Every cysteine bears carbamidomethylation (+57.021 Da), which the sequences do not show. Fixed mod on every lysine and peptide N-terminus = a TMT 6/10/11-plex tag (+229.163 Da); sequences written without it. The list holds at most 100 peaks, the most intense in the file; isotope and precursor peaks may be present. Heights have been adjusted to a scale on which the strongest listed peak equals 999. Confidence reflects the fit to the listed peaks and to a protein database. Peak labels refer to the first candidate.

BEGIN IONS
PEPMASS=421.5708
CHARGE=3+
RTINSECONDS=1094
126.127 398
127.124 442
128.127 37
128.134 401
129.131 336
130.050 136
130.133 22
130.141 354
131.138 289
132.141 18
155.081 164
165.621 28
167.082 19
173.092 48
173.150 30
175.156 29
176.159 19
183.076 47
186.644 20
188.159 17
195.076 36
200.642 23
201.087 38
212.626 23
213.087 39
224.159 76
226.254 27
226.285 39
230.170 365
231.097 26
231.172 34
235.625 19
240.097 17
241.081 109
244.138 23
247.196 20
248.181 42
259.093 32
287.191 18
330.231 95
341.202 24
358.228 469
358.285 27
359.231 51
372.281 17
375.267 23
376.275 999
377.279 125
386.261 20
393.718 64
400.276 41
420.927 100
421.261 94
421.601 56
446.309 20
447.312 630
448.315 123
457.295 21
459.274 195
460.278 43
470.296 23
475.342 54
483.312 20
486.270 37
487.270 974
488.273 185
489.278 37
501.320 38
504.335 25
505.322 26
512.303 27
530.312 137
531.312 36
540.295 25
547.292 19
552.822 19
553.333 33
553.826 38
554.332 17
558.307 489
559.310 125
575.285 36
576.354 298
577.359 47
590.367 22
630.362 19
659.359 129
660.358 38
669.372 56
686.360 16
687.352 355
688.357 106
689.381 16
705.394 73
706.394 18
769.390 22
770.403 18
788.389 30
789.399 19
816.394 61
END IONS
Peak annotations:
reporter ion: 126.127
reporter ion: 127.124
reporter ion: 128.127
reporter ion: 128.134
reporter ion: 129.131
reporter ion: 130.133
reporter ion: 130.141
reporter ion: 131.138
reporter ion 13C: 132.141
internal-EA-CO: 173.092
internal-EA-H2O: 183.076
internal-EA: 201.087
y2^2+: 224.159
intact tag: 230.170
internal-EE-CO: 231.097
intact tag 13C: 231.172
internal-EE-H2O: 241.081
internal-EE: 259.093
a1: 330.231
b1: 358.228
b1 13C: 359.231
y1: 376.275
y1 13C: 377.279
y2: 447.312
y2 13C: 448.315
a2: 459.274
a2 13C: 460.278
b2: 487.270
b2 13C: 488.273
b2 13C2: 489.278
a3: 530.312
a3 13C: 531.312
b3-H2O: 540.295
b3: 558.307
b3 13C: 559.310
y3: 576.354
y3 13C: 577.359
a4: 659.359
a4 13C: 660.358
b4: 687.352
b4 13C: 688.357
y4: 705.394
y4 13C: 706.394
b5: 816.394
Sequence: QEAEEAK
Chance of being right: 99%
Modified residues: only the fixed ones | Chemical formula: C48[13C]8H93N11[15N]2O19 | Monoisotopic mass: 1261.6920 Da | Precursor error: -1.1 ppm | Matched intensity: 82% | Backbone bonds with an ion: 6 of 6 | Organism: Homo sapiens | Precursor neutral mass: 1261.691 Da

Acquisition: The sample analysed here came from Homo sapiens. Recorded for this sample: strain: SaOS-2; material: osteosarcoma cells; tmt mix: MST4 overexpression and empty vector control, three replicates each. Protease used: trypsin. Instrument and fragmentation method: Orbitrap Fusion, HCD.